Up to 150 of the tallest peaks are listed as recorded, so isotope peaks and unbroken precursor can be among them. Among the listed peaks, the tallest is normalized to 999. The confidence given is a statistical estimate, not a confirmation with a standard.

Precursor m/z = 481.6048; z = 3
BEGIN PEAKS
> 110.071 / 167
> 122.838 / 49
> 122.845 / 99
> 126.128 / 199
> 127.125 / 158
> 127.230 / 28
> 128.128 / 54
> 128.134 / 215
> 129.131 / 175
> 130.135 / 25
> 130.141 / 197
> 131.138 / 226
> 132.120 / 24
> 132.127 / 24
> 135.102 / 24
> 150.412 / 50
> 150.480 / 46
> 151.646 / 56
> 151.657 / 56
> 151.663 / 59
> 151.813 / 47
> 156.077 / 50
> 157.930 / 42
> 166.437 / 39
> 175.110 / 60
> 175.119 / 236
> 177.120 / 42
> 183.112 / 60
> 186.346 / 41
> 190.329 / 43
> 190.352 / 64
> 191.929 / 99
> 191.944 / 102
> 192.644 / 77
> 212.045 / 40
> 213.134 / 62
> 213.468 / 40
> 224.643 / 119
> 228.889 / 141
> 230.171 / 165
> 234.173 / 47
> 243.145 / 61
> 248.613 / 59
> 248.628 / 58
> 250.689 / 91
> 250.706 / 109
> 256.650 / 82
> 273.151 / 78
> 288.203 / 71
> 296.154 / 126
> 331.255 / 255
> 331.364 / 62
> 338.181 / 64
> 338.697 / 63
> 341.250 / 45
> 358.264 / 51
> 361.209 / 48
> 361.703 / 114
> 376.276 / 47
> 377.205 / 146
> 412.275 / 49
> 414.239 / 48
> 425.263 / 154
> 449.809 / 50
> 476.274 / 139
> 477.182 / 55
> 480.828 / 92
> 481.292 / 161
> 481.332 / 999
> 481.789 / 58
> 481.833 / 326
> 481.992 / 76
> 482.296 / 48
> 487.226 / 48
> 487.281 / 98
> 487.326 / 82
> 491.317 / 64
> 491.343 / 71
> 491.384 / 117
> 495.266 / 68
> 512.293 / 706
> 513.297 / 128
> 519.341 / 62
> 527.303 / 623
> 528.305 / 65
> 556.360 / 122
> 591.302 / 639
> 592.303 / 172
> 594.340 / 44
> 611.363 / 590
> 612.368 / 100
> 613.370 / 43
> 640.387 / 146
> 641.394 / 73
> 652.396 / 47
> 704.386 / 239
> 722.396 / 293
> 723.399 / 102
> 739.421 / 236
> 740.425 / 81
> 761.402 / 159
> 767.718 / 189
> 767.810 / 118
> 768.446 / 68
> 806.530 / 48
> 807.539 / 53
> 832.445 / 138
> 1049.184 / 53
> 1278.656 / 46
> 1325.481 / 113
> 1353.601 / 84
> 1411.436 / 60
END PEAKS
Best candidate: [TMT6plex]-M[Oxidation]VDIQVSHLR
Reliability: 99%
Mods: a TMT 6/10/11-plex tag on the N-terminus and oxidation on M1
Elemental formula: C59[13C]4H108N17[15N]O18S
Theoretical neutral mass: 1441.7914 Da
Error: +0.8 ppm
Share of listed intensity explained: 54%
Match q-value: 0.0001
Order not shown by the fragments: none
Fragment assignments: 110.071 [immonium H], 126.128 [reporter ion], 127.125 [reporter ion], 128.128 [reporter ion], 128.134 [reporter ion], 129.131 [reporter ion], 130.135 [reporter ion], 130.141 [reporter ion], 131.138 [reporter ion], 175.119 [y1], 213.134 [y3²⁺], 230.171 [tag ion], 256.650 [y4²⁺], 288.203 [y2], 338.181 [SHL internal], 361.209 [y6-H2O²⁺], 361.703 [y6-NH3²⁺], 377.205 [b1], 412.275 [b2-CH4SO], 425.263 [y3], 476.274 [b2], 495.266 [y4-NH3], 512.293 [y4], 513.297 [y4 isotope], 527.303 [b3-CH4SO], 528.305 [b3-CH4SO isotope], 591.302 [b3], 592.303 [b3 isotope], 594.340 [y5-NH3], 611.363 [y5], 612.368 [y5 isotope], 613.370 [y5 2nd isotope], 640.387 [b4-CH4SO], 641.394 [b4-CH4SO isotope], 704.386 [b4], 722.396 [y6-NH3], 723.399 [y6-NH3 isotope], 739.421 [y6], 740.425 [y6 isotope], 768.446 [b5-CH4SO], 832.445 [b5]

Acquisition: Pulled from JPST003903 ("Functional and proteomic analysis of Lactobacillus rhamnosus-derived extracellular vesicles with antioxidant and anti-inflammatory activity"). Species sampled: Lacticaseibacillus rhamnosus. The study compares the proteomes of naturally secreted extracellular vesicles (EVs) and artificially generated cell-derived vesicles (CDVs) from a water kefir isolate of Lactobacillus rhamnosus. The vesicle types were also compared in antioxidant and anti-inflammatory cell assays. Six samples were TMT 6-plex labelled and pooled into one LC-MS/MS run. Experimental condition: strain: BS-Pro-8 (KCTC 15876BP); material: bacterial vesicles (extracellular vesicles and cell-derived vesicles, pooled); method: TMT 6-plex, nano-LC C18, Orbitrap Exploris 480; tmt channels: extracellular vesicles and cell-derived vesicles. The proteins had been digested by trypsin. For these spectra the fragmentation method was HCD.